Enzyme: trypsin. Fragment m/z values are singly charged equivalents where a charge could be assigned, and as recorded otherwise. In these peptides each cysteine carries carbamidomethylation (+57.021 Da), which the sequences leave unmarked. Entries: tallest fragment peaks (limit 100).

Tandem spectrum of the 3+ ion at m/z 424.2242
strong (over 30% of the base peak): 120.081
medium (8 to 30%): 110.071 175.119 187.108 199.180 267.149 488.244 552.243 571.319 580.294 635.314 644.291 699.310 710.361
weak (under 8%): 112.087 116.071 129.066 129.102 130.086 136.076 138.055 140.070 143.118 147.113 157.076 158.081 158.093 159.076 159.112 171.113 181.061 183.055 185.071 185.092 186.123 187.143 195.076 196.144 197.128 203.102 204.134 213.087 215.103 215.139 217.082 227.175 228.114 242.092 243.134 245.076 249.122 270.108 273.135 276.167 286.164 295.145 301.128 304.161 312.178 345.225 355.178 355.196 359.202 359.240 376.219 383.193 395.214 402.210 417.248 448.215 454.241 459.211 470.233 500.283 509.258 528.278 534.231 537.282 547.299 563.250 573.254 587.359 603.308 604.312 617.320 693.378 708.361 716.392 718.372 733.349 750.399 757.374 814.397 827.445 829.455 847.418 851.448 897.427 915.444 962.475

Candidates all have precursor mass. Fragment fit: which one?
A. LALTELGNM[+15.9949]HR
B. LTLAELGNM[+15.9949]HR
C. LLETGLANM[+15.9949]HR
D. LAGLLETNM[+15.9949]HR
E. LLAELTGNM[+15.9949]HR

C. Matches (b and y ions) = 4 for A, 5 for B, 9 for C, 4 for D and 5 for E.

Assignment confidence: 0.99
Interpreted peaks: y1 at 175.12, y2 at 312.18, y3 at 459.21, y4 at 573.25, y5 at 644.29, y6 at 757.37, y7 at 814.40, y8 at 915.44, b2 at 227.18, y1-NH3 at 158.09, y3-CH4SO at 395.21, y4-CH4SO at 509.26, y5-CH4SO at 580.29, y6-CH4SO at 693.38, y7-CH4SO at 750.40, y8-CH4SO at 851.45, y8-H2O at 897.43, a2 at 199.18, Imm-H at 110.07, Imm-R-NH3 at 112.09